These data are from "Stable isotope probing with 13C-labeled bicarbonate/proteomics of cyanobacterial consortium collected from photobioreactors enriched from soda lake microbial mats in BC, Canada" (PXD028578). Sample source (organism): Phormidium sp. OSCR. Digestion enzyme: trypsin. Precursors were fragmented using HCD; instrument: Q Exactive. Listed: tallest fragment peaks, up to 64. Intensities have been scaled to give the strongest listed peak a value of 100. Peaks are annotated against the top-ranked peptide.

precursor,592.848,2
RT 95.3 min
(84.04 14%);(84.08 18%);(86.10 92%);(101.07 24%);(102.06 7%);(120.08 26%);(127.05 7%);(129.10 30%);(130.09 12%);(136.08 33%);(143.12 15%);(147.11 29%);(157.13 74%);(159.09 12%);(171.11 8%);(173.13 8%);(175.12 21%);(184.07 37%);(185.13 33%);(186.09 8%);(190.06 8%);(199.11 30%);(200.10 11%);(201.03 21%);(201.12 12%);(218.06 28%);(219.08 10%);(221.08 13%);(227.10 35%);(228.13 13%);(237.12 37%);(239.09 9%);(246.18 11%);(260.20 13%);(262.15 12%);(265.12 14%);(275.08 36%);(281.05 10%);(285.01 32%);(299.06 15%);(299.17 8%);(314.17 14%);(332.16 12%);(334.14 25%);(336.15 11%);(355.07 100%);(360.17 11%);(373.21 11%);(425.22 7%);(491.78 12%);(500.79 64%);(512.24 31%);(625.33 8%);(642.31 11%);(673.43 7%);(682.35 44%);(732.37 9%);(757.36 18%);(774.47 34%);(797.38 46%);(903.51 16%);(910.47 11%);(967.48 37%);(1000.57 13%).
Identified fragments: imm. L/I = 86.10 | a2 = 157.13 | y9 2+ = 500.79 | y7 = 774.47 | b2 = 185.13 | y1-H2O = 129.10 | y1 = 147.11 | imm. Q = 101.07 | imm. K-NH3 = 84.08 | y8 = 903.51 | imm. E-H2O = 84.04 | y9 = 1000.57 | y1-NH3 = 130.09 | y9-H2O 2+ = 491.78 | internal PETSQV = 642.31 | y2 = 246.18 | imm. E = 102.06 | y6 = 673.43
Hits:
1. AIPETSQVIVK - high, 99%
Modifications: none
Elemental formula: C53H93N13O17
Theoretical neutral mass: 1183.6812 Da
Explained intensity: 35%
Bond coverage: 6 of 10